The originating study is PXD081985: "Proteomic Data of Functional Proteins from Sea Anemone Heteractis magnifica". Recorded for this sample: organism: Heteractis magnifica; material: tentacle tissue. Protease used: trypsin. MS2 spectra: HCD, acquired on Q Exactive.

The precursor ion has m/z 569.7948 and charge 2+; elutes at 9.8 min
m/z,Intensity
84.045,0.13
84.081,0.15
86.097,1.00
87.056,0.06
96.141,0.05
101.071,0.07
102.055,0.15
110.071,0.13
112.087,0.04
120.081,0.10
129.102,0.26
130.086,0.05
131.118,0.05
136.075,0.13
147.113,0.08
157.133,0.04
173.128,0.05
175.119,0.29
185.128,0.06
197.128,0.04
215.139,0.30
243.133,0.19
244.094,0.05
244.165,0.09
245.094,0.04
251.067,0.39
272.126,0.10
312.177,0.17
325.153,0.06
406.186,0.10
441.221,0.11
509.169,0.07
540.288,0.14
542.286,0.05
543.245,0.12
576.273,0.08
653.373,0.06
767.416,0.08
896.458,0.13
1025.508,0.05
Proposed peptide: IEENLVEHR
Certainty: very high, 99%
Modifications: none | Molecular formula: C48H79N15O17 | Share of listed intensity explained: 58% | Observed mass: 1137.575 Da | Residues whose order the peaks leave open: none
Annotated peaks: immonium L/I (86.097); a2 (215.139); y1 (175.119); b2 (243.133); y2 (312.177); immonium E (102.055); y4 (540.288); immonium H (110.071); y7 (896.458); immonium E-H2O (84.045); y3 (441.221); y6 (767.416); y5 (653.373); immonium N (87.056); y8 (1025.508); int(EN) (244.094); immonium R-NH3 (112.087)